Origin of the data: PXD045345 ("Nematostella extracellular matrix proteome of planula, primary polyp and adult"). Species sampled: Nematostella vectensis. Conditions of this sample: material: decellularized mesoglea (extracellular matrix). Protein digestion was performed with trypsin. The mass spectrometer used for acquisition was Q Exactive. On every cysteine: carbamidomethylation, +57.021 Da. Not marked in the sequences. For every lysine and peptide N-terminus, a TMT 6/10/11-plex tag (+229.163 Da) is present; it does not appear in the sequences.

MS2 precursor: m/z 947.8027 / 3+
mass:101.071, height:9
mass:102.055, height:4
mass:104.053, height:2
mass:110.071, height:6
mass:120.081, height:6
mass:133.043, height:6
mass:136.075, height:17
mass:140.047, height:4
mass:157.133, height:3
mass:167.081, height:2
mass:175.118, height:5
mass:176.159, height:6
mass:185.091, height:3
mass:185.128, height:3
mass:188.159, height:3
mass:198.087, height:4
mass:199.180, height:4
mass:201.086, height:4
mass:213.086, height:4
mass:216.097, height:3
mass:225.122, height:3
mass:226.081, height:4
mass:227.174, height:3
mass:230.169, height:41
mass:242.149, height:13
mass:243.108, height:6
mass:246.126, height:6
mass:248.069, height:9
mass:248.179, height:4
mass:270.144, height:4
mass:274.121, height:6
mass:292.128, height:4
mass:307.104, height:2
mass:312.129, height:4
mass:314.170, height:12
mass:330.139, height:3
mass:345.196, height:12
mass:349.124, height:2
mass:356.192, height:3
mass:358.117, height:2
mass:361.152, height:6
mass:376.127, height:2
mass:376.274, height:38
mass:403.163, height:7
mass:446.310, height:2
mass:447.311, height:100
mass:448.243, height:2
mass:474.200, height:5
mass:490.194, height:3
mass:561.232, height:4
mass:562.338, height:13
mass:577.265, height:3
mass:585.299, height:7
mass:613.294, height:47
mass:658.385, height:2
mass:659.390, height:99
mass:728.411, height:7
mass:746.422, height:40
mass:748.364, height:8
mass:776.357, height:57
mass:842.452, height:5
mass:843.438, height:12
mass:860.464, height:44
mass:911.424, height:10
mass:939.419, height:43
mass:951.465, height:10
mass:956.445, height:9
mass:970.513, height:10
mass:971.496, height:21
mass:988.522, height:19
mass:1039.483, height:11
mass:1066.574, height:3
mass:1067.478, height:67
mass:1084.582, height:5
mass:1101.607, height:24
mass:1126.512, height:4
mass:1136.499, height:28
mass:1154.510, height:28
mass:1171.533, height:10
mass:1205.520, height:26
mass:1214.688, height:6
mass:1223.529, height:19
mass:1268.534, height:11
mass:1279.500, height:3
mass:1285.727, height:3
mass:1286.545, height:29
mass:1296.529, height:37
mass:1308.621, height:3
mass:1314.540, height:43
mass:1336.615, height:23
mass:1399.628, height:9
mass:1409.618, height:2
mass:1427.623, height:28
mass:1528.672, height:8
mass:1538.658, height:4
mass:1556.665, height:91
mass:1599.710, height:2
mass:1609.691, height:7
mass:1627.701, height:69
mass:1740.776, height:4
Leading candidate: DMHYYQSCLEAILQNSPDAK - 99%
Elemental formula: C118[13C]8H195N29[15N]2O39S2
Calculated monoisotopic mass: 2840.3879 Da
Order not fixed by the main ion series: M2-H3
Fragment assignments: y2 447.311, y4 659.390, b10 1556.665, b11 1627.701, b6 1067.478, b4 776.357, b3 613.294, y6 860.464, b5 939.419, b8 1314.540, cleaved tag 230.169, y5 746.422, y1 376.274, b8-H2O 1296.529, a8 1286.545, b9 1427.623, b7 1154.510, b7-H2O 1136.499, y8 1101.607, y7-NH3 971.496, y7 988.522, imm(Y) 136.075, y3 562.338, int(LQ) 242.149, b1 345.196, int(LEA) 314.170, y6-NH3 843.438, b15-H2O(2+) 1039.483, a5 911.424, y7-H2O 970.513, imm(Q) 101.071, int(SC) 248.069, a9 1399.628, a4 748.364, a10 1528.672, y5-H2O 728.411, a3 585.299, b11-H2O 1609.691, int(CLE) 403.163, imm(C(cam)) 133.043, imm(H) 110.071, int(SCL) 361.152, int(QN) 243.108, int(CL) 274.121, int(CL-CO) 246.126, y9 1214.688, y8-NH3 1084.582, y6-H2O 842.452, int(CLEA) 474.200, int(IL-CO) 199.180, int(EA) 201.086, b10-H2O 1538.658, imm(E) 102.055, a7 1126.512, b12 1740.776, int(QNS-H2O) 312.129, int(YQ) 292.128, int(PD) 213.086, int(QS-H2O) 198.087, int(QNS) 330.139, y10 1285.727, int(SCLE) 490.194, int(AI) 185.128, int(SP) 185.091, int(LQN) 356.192, int(AI-CO) 157.133, int(QS) 216.097, int(IL) 227.174, int(SP-H2O) 167.081, int(QSC-H2O) 358.117, imm(M) 104.053, a11 1599.710, a2 448.243, b9-H2O 1409.618, int(QSC) 376.127